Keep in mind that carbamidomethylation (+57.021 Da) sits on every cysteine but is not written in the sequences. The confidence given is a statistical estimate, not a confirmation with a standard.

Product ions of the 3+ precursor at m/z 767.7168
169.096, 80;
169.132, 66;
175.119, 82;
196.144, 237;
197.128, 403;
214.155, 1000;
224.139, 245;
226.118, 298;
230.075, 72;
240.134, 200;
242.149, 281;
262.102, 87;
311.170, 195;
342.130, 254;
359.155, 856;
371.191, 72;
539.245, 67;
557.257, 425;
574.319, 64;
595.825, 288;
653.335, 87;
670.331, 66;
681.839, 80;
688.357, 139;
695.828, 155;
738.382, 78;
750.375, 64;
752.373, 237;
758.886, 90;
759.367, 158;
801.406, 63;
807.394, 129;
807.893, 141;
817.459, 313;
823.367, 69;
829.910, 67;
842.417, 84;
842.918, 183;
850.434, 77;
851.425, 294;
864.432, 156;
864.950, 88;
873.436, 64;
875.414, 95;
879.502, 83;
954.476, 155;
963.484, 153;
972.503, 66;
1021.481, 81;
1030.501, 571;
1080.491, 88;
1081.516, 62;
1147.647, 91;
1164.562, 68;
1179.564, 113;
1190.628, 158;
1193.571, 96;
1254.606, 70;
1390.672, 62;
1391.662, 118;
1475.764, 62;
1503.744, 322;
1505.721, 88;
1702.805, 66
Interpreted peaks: 262.102 = y2 | 359.155 = y3 | 557.257 = y5 | 670.331 = y6 | 807.394 = y7 | 1080.491 = y10 | 1179.564 = y11 | 875.414 = y16^2+ | 1030.501 = y20^2+ | 242.149 = b2 | 342.130 = y3-17 | 539.245 = y5-18 | 1391.662 = y13-18 | 1021.481 = y20-18^2+ | 224.139 = b2-18 | 653.335 = b13-17^2+ | 681.839 = b14-17^2+ | 807.893 = b16-17^2+ | 864.432 = b17-17^2+ | 963.484 = b19-17^2+ | 214.155 = a2 | 169.096 = PA internal | 226.118 = PQ internal | 240.134 = PAA internal | 311.170 = PAAA internal
Peptide candidates:
* QLPAAAPDKTEVTGDHIPTPQD	highly likely
Chemical formula: C99H157N27O36
Theoretical neutral mass: 2300.1285 Da
Cleavages seen: 9 of 21
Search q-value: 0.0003

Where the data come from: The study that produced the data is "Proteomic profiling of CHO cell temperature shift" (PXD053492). Sample origin: Cricetulus griseus. The sample: strain: CHO-K1 (monoclonal antibody producing); material: cells; medium: SFM-II; treatment: 37 °C (no shift). Protease: trypsin. Spectra were acquired by HCD fragmentation; the instrument was Orbitrap Eclipse.